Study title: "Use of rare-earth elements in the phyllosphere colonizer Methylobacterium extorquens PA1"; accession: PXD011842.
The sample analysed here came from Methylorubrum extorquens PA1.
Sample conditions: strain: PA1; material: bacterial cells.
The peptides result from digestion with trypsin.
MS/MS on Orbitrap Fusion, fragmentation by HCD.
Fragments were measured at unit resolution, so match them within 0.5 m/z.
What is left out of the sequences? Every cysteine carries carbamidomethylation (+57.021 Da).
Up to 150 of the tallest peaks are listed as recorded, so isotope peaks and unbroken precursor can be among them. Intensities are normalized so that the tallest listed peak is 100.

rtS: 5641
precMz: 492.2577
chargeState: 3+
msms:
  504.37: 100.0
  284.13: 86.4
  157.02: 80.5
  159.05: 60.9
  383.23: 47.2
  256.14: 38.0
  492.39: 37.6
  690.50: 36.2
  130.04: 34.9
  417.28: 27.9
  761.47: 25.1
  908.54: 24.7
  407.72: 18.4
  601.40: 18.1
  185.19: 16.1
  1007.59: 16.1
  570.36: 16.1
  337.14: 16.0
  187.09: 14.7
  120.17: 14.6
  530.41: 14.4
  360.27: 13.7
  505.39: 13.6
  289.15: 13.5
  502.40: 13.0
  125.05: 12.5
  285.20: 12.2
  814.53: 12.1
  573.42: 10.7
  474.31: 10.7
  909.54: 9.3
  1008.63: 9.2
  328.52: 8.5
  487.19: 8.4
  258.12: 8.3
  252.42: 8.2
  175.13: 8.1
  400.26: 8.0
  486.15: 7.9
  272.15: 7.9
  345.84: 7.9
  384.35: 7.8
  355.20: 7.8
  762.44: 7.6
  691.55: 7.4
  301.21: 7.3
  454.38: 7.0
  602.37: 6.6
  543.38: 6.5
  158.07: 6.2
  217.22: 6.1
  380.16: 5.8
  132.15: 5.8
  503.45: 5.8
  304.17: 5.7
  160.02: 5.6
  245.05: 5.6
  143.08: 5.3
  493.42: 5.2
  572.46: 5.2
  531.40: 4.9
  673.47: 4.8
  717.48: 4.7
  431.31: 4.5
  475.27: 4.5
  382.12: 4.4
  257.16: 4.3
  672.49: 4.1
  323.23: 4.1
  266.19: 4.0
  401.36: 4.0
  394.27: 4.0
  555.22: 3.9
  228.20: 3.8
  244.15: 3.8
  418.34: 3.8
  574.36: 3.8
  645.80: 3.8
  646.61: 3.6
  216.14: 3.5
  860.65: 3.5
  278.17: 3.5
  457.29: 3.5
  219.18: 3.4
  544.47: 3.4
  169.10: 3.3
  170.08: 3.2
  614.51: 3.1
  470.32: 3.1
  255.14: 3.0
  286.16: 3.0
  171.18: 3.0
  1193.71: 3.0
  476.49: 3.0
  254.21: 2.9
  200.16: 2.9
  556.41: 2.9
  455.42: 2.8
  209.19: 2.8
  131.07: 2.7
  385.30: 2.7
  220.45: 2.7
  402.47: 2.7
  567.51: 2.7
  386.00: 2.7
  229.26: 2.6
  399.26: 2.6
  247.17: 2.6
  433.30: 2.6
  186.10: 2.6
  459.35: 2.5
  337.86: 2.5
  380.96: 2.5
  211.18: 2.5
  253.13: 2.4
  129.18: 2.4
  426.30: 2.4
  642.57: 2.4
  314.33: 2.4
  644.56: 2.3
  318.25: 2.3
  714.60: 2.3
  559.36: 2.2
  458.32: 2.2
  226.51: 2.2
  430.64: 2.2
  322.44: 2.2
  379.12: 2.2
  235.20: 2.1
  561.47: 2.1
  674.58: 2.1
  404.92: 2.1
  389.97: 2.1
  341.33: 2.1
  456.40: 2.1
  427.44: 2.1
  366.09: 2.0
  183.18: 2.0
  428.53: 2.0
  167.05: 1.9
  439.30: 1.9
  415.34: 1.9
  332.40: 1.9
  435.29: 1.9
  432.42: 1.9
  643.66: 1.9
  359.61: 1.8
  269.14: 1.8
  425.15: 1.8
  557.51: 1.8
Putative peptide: AIPWVFAWSQNR
Estimated confidence: 99%
Other contenders: none found
Chemical formula: C71H99N19O16
Calculated monoisotopic mass: 1473.7517 Da
Matched intensity: 30%
Bond coverage: 10 of 11
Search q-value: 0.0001
From protein: Phosphoenolpyruvate carboxylase (ppc, A0A1S1P929)
Organism: Methylorubrum extorquens
Residues the ladder does not order: A1-I2
Fragment ions:
mz,ion
120.17,immonium F
159.05,immonium W
175.13,y1
185.19,b2
289.15,y2
417.28,y3
418.34,y3 iso1
504.37,y4
505.39,y4 iso1
567.51,b5
690.50,y5
691.55,y5 iso1
761.47,y6
762.44,y6 iso1
908.54,y7
909.54,y7 iso1
1007.59,y8
1008.63,y8 iso1
1193.71,y9